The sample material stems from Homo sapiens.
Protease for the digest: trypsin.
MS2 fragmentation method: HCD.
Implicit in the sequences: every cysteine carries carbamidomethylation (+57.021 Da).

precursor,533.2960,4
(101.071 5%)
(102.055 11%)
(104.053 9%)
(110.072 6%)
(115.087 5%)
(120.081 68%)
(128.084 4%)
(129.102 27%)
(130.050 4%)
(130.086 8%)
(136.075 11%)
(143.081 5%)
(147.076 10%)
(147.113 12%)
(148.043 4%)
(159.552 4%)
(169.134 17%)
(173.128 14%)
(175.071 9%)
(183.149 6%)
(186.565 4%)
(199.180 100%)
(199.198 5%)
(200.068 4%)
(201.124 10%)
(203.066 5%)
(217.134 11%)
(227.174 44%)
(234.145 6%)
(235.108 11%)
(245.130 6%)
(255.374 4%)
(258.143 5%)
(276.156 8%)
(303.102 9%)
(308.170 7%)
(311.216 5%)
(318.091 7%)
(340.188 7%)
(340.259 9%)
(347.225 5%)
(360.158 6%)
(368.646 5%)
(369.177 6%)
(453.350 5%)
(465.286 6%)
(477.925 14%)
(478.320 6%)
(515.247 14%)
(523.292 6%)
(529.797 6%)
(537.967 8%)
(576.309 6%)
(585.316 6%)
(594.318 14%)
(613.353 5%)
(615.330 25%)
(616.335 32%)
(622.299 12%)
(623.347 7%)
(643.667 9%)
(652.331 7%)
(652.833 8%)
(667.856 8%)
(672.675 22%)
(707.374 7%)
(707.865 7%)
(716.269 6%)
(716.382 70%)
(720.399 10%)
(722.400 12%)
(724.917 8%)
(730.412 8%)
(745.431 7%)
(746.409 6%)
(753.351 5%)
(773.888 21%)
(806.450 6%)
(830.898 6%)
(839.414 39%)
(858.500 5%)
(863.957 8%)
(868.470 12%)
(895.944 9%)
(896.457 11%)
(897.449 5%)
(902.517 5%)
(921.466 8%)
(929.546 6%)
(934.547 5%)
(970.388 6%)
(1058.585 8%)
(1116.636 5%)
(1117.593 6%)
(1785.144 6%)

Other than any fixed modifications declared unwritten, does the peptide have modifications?
No, none to report.

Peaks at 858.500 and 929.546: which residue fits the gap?
The gap comes to 71.046. The residue that fits is alanine (A), residue mass 71.037.

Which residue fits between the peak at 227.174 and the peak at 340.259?
Gap of 113.085 observed, consistent with residue mass 113.084 for leucine or isoleucine (L/I).

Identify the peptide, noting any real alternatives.
LIILMDPFEEALKERGQK
Conf.: 99%

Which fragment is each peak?
- y1, 147.113
- y6, 745.431
- y7, 858.500
- y8, 929.546
- y8(2+), 465.286
- y9, 1058.585
- y9(2+), 529.797
- y10(2+), 594.318
- y11(2+), 667.856
- y12(2+), 716.382
- y12(3+), 477.925
- y13(2+), 773.888
- y14(2+), 839.414
- y15(2+), 895.944
- b2, 227.174
- b3, 340.259
- b4, 453.350
- y1-H2O, 129.102
- y1-NH3, 130.086
- y2-NH3, 258.143
- y10-H2O(2+), 585.316
- y12-H2O(2+), 707.374
- y12-NH3(2+), 707.865
- y14-NH3(2+), 830.898
- a2, 199.180
- LM-CO internal, 217.134
- LM internal, 245.130
- LMD internal, 360.158
- imm Q, 101.071
- imm E, 102.055
- imm M, 104.053
- imm F, 120.081

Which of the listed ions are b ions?
b2, b3 and b4.